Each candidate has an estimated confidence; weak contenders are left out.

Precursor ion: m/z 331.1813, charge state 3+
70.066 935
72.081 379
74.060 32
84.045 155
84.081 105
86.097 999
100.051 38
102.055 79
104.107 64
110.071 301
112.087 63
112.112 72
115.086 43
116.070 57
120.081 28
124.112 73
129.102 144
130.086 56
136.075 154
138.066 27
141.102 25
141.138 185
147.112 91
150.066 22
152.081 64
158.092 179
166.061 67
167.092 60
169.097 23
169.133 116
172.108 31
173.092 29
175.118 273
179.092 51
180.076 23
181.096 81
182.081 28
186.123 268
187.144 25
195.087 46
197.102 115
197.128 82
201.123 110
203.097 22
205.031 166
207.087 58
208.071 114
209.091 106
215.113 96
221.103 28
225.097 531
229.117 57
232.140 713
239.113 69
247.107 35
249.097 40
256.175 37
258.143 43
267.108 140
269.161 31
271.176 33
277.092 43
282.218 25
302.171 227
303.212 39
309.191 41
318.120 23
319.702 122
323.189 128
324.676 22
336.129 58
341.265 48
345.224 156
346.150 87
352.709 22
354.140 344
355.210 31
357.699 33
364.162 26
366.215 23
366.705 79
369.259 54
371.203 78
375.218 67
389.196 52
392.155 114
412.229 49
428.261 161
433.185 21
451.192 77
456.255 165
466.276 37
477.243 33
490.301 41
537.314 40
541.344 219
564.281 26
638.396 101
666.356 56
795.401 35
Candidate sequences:
1. SHEPLT[-18.0106]LGR - 0.90
Theoretical neutral mass: 990.5247 Da | Precursor error: -2.6 ppm | Order not shown by the fragments: none
Peak identities:
ion	m/z
imm. L/I	86.097
imm. P	70.066
y2	232.140
b2	225.097
b3	354.140
imm. H	110.071
y1	175.118
y8^3	302.171
y5	541.344
y1-NH3	158.092
y4	428.261
y3	345.224
imm. E-H2O	84.045
int(HE)	267.108
y6^2	319.702
int(LT[-18.0106]-CO)	169.133
a2	197.102
y6	638.396
y2-NH3	215.113
int(HEP-H2O)	346.150
int(LT[-18.0106])	197.128
imm. E	102.055
b4	451.192
int(HE-CO)	239.113
y7-H2O^2	375.218
imm. R-NH3	112.087
b2-H2O	207.087
b3-H2O	336.129
int(HE-H2O)	249.097
int(HEPL)	477.243
y5^2	271.176
int(HEP)	364.162
b5	564.281
b4-H2O	433.185

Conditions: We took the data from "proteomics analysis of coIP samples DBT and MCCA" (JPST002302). The sample material stems from Mus musculus. Recorded for this sample: genotype: wild type; treatment: anti-MCCA antibody pull-down. Peptides were generated by digestion with trypsin. Acquired on Q Exactive with HCD.